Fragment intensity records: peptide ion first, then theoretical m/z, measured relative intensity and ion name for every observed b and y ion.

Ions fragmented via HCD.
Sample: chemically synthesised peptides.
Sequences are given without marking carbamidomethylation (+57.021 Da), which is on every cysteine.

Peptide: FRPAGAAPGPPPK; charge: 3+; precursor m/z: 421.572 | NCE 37
147.113 239 y(1)
171.113 41 y(3)(2+)
219.639 94 y(4)(2+)
244.166 398 y(2)
265.148 21 b(5)(2+)
296.676 322 y(6)(2+)
300.666 42 b(6)(2+)
304.177 286 b(2)
341.218 948 y(3)
438.271 684 y(4)
472.267 41 b(4)
495.293 441 y(5)
529.288 513 b(5)
592.345 449 y(6)
600.325 999 b(6)
663.382 21 y(7)
671.362 266 b(7)
825.437 26 b(9)

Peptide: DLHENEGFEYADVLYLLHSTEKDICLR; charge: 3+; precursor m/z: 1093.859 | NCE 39
175.119 462 y(1)
229.118 62 b(2)
288.203 108 y(2)
366.177 963 b(3)
448.234 165 y(3)
495.220 348 b(4)
536.223 127 b(9)(2+)
561.318 999 y(4)
609.263 226 b(5)
617.754 62 b(10)(2+)
629.814 208 y(10)(2+)
676.345 169 y(5)
710.786 80 b(12)(2+)
738.305 181 b(6)
742.898 66 y(12)(2+)
795.327 99 b(7)
804.440 304 y(6)
933.482 125 y(7)
942.395 191 b(8)
1034.530 289 y(8)
1071.438 485 b(9)
1121.562 745 y(9)
1234.501 105 b(10)
1258.621 641 y(10)
1371.705 327 y(11)
1420.565 239 b(12)
1484.789 203 y(12)
1519.634 89 b(13)
1647.852 140 y(13)

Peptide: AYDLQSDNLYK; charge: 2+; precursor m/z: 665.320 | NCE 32
147.113 116 y(1)
235.108 451 b(2)
310.176 250 y(2)
350.135 999 b(3)
423.260 67 y(3)
434.214 12 y(7)(2+)
463.219 41 b(4)
490.756 11 y(8)(2+)
537.303 154 y(4)
591.277 13 b(5)
629.801 3 y(10)(2+)
652.330 90 y(5)
678.309 6 b(6)
739.362 482 y(6)
867.421 290 y(7)
907.379 3 b(8)
980.505 197 y(8)
1020.463 6 b(9)
1095.532 370 y(9)
1258.595 7 y(10)

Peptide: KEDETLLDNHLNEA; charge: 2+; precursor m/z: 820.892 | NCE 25
219.098 33 y(2)
258.145 73 b(2)
333.140 202 y(3)
373.172 180 b(3)
446.225 73 y(4)
502.214 99 b(4)
583.283 140 y(5)
598.283 438 b(10)(2+)
603.262 112 b(5)
654.825 361 b(11)(2+)
697.326 277 y(6)
711.847 719 b(12)(2+)
716.346 209 b(6)
776.368 999 b(13)(2+)
829.430 284 b(7)
925.437 257 y(8)
944.457 247 b(8)
1038.521 138 y(9)
1058.500 127 b(9)
1139.569 123 y(10)
1195.559 137 b(10)
1268.612 66 y(11)
1308.643 158 b(11)
1383.639 71 y(12)
1512.681 31 y(13)

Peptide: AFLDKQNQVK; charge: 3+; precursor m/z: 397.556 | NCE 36
147.113 999 y(1)
219.113 225 b(2)
246.181 376 y(2)
372.722 371 y(6)(2+)
374.240 104 y(3)
430.235 346 y(7)(2+)
488.283 691 y(4)
616.341 742 y(5)
744.436 469 y(6)
859.463 567 y(7)

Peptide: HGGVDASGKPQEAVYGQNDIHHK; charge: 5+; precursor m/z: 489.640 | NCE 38
147.113 369 y(1)
195.088 440 b(2)
252.109 356 b(3)
284.172 398 y(2)
351.178 554 b(4)
421.231 335 y(3)
446.225 58 y(7)(2+)
466.204 999 b(5)
474.736 242 y(8)(2+)
534.315 116 y(4)
537.242 250 b(6)
556.268 232 y(9)(2+)
582.276 124 b(12)(2+)
617.794 93 b(13)(2+)
649.342 117 y(5)
763.385 264 y(6)
948.465 247 y(8)
1111.528 92 y(9)

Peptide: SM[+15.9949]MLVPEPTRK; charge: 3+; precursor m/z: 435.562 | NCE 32
147.113 46 y(1)
235.075 267 b(2)
251.161 180 y(4)(2+)
303.214 15 y(2)
364.208 239 y(6)(2+)
366.115 318 b(3)
404.262 79 y(3)
413.743 39 y(7)(2+)
479.199 182 b(4)
501.314 999 y(4)
535.805 7 y(9)(2+)
578.268 115 b(5)
630.357 111 y(5)
675.320 7 b(6)
727.410 515 y(6)
826.478 39 y(7)
939.562 10 y(8)

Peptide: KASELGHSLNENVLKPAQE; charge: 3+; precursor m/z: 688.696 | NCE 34
148.060 172 y(1)
200.139 136 b(2)
276.119 291 y(2)
287.171 23 b(3)
347.156 86 y(3)
362.193 312 b(7)(2+)
405.709 364 b(8)(2+)
416.214 41 b(4)
444.209 999 y(4)
462.251 71 b(9)(2+)
519.272 168 b(10)(2+)
529.298 42 b(5)
571.296 17 y(10)(2+)
572.304 267 y(5)
583.794 164 b(11)(2+)
586.320 97 b(6)
640.815 282 b(12)(2+)
685.388 195 y(6)
690.349 131 b(13)(2+)
723.378 102 b(7)
739.884 11 y(13)(2+)
746.891 33 b(14)(2+)
768.394 7 y(14)(2+)
784.456 46 y(7)
810.410 58 b(8)
824.936 8 y(15)(2+)
859.465 7 b(16)(2+)
889.458 6 y(16)(2+)
898.499 57 y(8)
923.495 38 b(9)
932.974 12 y(17)(2+)
968.492 21 y(18)(2+)
1027.542 18 y(9)
1037.537 23 b(10)
1141.585 29 y(10)
1166.580 14 b(11)
1254.669 8 y(11)
1280.623 9 b(12)

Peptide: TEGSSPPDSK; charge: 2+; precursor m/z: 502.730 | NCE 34
147.113 222 y(1)
231.098 515 b(2)
234.145 130 y(2)
446.225 111 y(4)
543.277 843 y(5)
630.309 265 y(6)
717.341 104 y(7)
774.363 999 y(8)

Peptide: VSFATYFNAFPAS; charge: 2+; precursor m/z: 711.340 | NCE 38
106.050 42 y(1)
177.087 78 y(2)
187.108 83 b(2)
274.140 999 y(3)
334.176 42 b(3)
405.213 27 b(4)
421.208 61 y(4)
606.288 20 y(6)
669.324 35 b(6)
930.436 28 b(8)
1001.473 45 b(9)

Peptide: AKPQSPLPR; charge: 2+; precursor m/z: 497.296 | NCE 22
175.119 12 y(1)
200.139 240 b(2)
272.172 14 y(2)
397.730 999 y(7)(2+)
461.777 15 y(8)(2+)
482.309 34 y(4)
512.283 15 b(5)
569.341 38 y(5)
697.399 12 y(6)
794.452 502 y(7)

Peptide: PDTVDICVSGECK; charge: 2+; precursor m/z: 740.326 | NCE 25
147.113 45 y(1)
213.087 368 b(2)
307.143 195 y(2)
314.135 438 b(3)
413.203 197 b(4)
436.186 18 y(3)
493.208 158 y(4)
528.230 406 b(5)
580.240 400 y(5)
634.286 22 y(11)(2+)
641.314 177 b(6)
679.308 177 y(6)
801.345 73 b(7)
839.339 690 y(7)
900.413 82 b(8)
952.423 443 y(8)
987.445 52 b(9)
1067.450 999 y(9)
1166.518 267 y(10)
1173.509 60 b(11)
1267.566 412 y(11)
1382.593 212 y(12)

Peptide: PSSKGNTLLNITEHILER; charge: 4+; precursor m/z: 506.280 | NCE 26
175.119 18 y(1)
185.092 12 b(2)
272.124 1 b(3)
286.145 8 b(6)(2+)
304.162 10 y(2)
334.198 40 y(5)(2+)
336.669 21 b(7)(2+)
393.211 51 b(8)(2+)
398.719 10 y(6)(2+)
400.219 8 b(4)
413.235 12 y(10)(3+)
417.246 51 y(3)
449.243 45 y(7)(2+)
449.753 42 b(9)(2+)
450.930 2 y(11)(3+)
457.241 2 b(5)
484.612 1 y(12)(3+)
498.263 55 b(14)(3+)
505.785 68 y(8)(2+)
506.775 999 b(10)(2+)
530.330 54 y(4)
535.958 10 b(15)(3+)
562.807 165 y(9)(2+)
563.317 96 b(11)(2+)
571.283 11 b(6)
584.332 13 y(15)(3+)
613.343 54 y(16)(3+)
613.841 4 b(12)(2+)
616.667 2 b(17)(3+)
619.349 245 y(10)(2+)
642.353 192 y(17)(3+)
667.389 48 y(5)
672.331 25 b(7)
675.891 34 y(11)(2+)
678.362 10 b(13)(2+)
726.414 11 y(12)(2+)
746.891 10 b(14)(2+)
783.436 2 y(13)(2+)
785.415 35 b(8)
796.431 30 y(6)
803.433 2 b(15)(2+)
811.947 15 y(14)(2+)
897.479 53 y(7)
898.499 28 b(9)
1010.563 9 y(8)
1012.542 5 b(10)
1124.606 5 y(9)
1237.690 1 y(10)